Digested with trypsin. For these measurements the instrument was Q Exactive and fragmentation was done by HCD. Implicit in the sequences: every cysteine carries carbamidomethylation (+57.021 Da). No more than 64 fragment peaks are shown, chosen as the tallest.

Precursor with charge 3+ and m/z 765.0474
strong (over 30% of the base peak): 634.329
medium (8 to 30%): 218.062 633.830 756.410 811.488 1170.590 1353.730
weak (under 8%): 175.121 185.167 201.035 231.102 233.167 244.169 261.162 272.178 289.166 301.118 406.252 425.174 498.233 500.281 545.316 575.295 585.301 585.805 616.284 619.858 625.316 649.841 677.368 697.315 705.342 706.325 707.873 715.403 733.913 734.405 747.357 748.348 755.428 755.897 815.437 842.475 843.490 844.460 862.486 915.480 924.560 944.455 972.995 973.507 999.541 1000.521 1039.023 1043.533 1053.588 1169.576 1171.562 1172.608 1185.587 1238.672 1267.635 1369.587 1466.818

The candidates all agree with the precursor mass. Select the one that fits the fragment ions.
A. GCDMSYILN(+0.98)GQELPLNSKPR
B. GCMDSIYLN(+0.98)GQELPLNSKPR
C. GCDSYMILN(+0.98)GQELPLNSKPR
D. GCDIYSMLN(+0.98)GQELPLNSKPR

Choice B, GCMDSIYLN(+0.98)GQELPLNSKPR. Matched b and y fragment ions: 12 for A, 14 for B, 11 for C and 11 for D.

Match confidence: very strong
Matched peaks: 175.121 y1 | 218.062 b2 | 272.178 y2 | 301.118 internal N(+0.98)GQ | 406.252 y7++ | 619.858 y11++ | 677.368 y12++ | 733.913 y13++ | 811.488 y7 | 815.437 y14++ | 915.480 y16++ | 924.560 y8 | 972.995 y17++ | 1053.588 y9 | 1238.672 y11 | 1353.730 y12 | 1466.818 y13